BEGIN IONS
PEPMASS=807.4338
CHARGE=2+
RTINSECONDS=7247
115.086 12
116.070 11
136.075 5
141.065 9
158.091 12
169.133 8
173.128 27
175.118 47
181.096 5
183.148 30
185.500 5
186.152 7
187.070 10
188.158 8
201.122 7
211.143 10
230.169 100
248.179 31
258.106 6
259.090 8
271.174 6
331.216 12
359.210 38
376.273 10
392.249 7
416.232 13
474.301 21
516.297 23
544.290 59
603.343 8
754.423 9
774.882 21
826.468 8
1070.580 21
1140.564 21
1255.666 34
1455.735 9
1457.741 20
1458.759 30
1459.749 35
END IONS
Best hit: (tmt)-EGQPLAGEEVSIR (confidence 0.99)
Molecular formula: C66[13C]4H117N18[15N]O24 | Precursor mass error: -5.8 ppm | Share of listed intensity explained: 68% | Bonds covered: 7 of 12 | Observed mass: 1612.853 Da | Residues the ladder does not order: P4-L5, A6-E8, V10-I12
Interpreted peaks:
ion	m/z
intact tag	230.169
b3	544.290
y1	175.118
b1	359.210
y12	1255.666
int(PL-CO)	183.148
int(SI-CO)	173.128
a3	516.297
y10	1070.580
b9	1140.564
y4	474.301
b2	416.232
y1-NH3	158.091
a1	331.216
int(PL)	211.143
int(GE)	187.070
b5	754.423
y5	603.343
int(EE)	259.090
int(SI)	201.122
int(AGE)	258.106
y2-NH3	271.174

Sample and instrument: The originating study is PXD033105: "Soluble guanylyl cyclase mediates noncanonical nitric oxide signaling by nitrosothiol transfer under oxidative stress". Organisms in this study: Mus musculus and Rattus norvegicus. Proteolytic enzyme: trypsin. MS instrument: Q Exactive HF.